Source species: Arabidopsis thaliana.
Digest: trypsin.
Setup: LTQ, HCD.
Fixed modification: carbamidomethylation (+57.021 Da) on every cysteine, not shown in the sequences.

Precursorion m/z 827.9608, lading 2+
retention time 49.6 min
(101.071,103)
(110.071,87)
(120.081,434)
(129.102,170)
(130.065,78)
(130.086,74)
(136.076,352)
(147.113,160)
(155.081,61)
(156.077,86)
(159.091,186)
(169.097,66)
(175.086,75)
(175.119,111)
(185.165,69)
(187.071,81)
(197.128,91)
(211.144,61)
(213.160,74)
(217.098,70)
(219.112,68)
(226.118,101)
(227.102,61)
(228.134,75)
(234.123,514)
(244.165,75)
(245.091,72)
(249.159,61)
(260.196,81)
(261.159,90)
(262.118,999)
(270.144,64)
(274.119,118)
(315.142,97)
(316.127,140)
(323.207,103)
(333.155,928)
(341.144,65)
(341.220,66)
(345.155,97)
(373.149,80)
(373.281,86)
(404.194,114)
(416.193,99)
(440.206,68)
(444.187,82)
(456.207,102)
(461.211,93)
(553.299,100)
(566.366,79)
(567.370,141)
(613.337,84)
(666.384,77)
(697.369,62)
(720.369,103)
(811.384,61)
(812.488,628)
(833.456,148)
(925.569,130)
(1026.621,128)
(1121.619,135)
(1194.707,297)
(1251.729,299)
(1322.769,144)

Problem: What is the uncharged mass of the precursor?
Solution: From (m/z − 1.00728) × 2 we get 1653.907 Da.

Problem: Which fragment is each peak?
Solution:
m/z 147.113: y1
m/z 260.196: y2
m/z 373.281: y3
m/z 812.488: y7
m/z 925.569: y8
m/z 1026.621: y9
m/z 1194.707: y11
m/z 1251.729: y12
m/z 1322.769: y13
m/z 262.118: b2
m/z 333.155: b3
m/z 404.194: b4
m/z 461.211: b5
m/z 129.102: y1-18
m/z 130.086: y1-17
m/z 245.091: b2-17
m/z 315.142: b3-18
m/z 316.127: b3-17
m/z 444.187: b5-17
m/z 234.123: a2
m/z 155.081: int. GP
m/z 169.097: int. PA
m/z 185.165: int. VL-28
m/z 211.144: int. LP
m/z 213.160: int. VL
m/z 219.112: int. FA
m/z 226.118: int. AGP
m/z 227.102: int. PE
m/z 270.144: int. PAT
m/z 341.144: int. PEN
m/z 553.299: int. PENVL
m/z 666.384: int. PENVLL
m/z 120.081: Imm-F

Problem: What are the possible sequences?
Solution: NFAAGPATLPENVLLK
Confidence: 99%